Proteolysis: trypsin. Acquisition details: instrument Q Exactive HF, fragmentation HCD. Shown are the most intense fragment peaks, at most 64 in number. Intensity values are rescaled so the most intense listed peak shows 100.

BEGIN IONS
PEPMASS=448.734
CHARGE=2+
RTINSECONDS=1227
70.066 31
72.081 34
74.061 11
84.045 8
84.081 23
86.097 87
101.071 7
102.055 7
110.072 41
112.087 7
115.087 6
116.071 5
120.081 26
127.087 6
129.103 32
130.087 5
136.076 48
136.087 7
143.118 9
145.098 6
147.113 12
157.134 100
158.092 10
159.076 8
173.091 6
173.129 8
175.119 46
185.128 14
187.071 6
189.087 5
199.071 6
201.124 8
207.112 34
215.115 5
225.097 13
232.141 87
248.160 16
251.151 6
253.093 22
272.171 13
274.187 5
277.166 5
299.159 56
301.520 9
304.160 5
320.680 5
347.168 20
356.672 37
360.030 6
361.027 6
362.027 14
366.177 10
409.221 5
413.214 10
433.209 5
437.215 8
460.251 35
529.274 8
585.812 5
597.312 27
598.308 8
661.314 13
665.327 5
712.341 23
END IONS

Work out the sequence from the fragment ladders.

A precursor at m/z 448.734 with charge 2+ means a neutral mass of 895.453 Da.

Stepping through the y ions from the C-terminus, beginning from water plus a proton (19.018):
y1 175.119: +156.101 = R
y2 232.141: +57.022 = G
y3 347.168: +115.027 = D
y4 460.251: +113.083 = L/I
y5 597.312: +137.061 = H
y6 712.341: +115.029 = D
Remainder from the last y ion to MH+: 184.12 = a gap (could be A + L/I, in either order)

b series (read from the N-terminus; start 1.007, a proton):
b2 185.128: +184.121 = a gap (could be A + L/I, in either order)
b4 437.215: +252.087 = a gap (could be D + H, in either order)
b6 665.327: +228.112 = a gap (could be D + L/I, or E + V, or M + P, in either order)
Final b -> MH+ less water: 213.12 = a gap (could be G + R, or N + V, in either order)

Combined: {184.121}DHLDGR. These steps give only the mass of each gap. Leu and Ile weigh the same, so both are written L.

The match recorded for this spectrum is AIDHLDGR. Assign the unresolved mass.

AI accounts for the 184.121 gap (calc. 184.121).
Whole peptide: calculated 895.451 Da, measured 895.453.

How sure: confident, 99%
Ion assignments:
ion	m/z
imm(L/I)	86.097
imm(H)	110.072
imm(R-NH3)	112.087
a2	157.134
y1-NH3	158.092
y1	175.119
b2	185.128
y2-NH3	215.115
int DH-CO	225.097
y2	232.141
int HL	251.151
int DH	253.093
y5^2	299.159
y3	347.168
y6^2	356.672
int IDH	366.177
a4	409.221
y7^2	413.214
b4	437.215
y4	460.251
y5	597.312
b6	665.327
y6	712.341